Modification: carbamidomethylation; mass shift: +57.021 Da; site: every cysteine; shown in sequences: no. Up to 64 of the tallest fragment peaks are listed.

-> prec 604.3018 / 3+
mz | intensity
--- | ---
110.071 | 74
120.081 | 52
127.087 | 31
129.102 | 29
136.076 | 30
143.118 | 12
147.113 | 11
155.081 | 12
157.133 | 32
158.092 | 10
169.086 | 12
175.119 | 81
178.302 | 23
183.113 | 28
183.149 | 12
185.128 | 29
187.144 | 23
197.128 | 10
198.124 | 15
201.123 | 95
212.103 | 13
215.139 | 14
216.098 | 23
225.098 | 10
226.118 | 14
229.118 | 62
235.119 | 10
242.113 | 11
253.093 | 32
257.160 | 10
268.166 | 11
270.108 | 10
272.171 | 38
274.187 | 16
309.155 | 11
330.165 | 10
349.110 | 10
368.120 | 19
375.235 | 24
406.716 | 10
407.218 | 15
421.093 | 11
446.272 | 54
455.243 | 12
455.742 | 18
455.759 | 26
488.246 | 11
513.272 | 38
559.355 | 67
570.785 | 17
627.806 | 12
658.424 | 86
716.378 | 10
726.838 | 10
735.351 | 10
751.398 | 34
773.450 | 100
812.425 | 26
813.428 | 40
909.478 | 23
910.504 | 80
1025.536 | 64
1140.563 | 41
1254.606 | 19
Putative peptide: IDITNNN[+0.9840]DHDVLATVR (99%)
Modified residues: deamidation on N7
Calculated monoisotopic mass: 1809.8857 Da
Error: -1.2 ppm
Source protein: Hemocyanin subunit 1 (A0A0U1ZVT9)
Protein positions: 487-502
Organism: Scylla paramamosain
Measured neutral mass: 1809.884 Da
Stretches of unproven order: I1-D2, T4-N5
Peak identities:
imm(H)	110.071
internal LA-CO	157.133
y1-NH3	158.092
y1	175.119
internal LA	185.128
internal IT-CO	187.144
internal IT-H2O	197.128
a2	201.123
internal IT	215.139
internal TN	216.098
internal DH-CO	225.098
b2	229.118
internal DH	253.093
y2-NH3	257.160
y2	274.187
internal DIT	330.165
internal N[+0.9840]DH	368.120
y3	375.235
y4	446.272
y8++	455.759
y9++	513.272
y5	559.355
y10++	570.785
y11++	627.806
y6	658.424
y13-NH3++	726.838
y13++	735.351
y7	773.450
y8	910.504
y9	1025.536
y10	1140.563
y11	1254.606

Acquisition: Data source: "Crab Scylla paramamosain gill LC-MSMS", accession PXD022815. This sample is of Scylla paramamosain origin. Proteins were subjected to digestion with trypsin. Tandem mass spectra were obtained on Orbitrap Fusion Lumos by means of HCD fragmentation.